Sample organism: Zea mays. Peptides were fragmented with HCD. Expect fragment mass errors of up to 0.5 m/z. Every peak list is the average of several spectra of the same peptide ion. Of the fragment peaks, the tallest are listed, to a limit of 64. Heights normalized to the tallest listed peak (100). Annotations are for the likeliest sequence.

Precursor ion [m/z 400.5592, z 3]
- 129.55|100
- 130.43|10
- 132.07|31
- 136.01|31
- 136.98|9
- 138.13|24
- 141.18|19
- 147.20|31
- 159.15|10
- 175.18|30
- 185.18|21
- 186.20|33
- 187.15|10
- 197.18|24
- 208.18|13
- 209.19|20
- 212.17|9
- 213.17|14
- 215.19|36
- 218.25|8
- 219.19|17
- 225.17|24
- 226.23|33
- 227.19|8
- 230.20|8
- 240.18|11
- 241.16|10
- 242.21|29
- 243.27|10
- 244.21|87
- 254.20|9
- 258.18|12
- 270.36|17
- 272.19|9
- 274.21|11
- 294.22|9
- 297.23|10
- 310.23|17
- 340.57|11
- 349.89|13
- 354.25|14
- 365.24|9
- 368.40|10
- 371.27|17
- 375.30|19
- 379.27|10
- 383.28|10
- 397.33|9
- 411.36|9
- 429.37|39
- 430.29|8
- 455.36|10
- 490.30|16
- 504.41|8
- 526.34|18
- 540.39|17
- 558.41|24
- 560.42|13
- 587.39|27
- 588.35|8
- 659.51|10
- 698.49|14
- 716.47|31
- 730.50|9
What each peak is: 147.20 y1+ | 244.21 y2+ | 429.37 y4+ | 558.41 y5+ | 659.51 y6+ | 716.47 y7+ | 242.21 b2+ | 371.27 b3+ | 226.23 y2-H2O+ | 411.36 y4-H2O+ | 225.17 b2-NH3+ | 354.25 b3-NH3+ or y3-H2O+ | 430.29 y4+ 13C
ID: LQELGTEGKPK (prob. 99%)
Modified residues: none
Chemical formula: C52H90N14O18
Bonds covered: 8 of 10
Order taken from the database: L1-Q2, G8-K9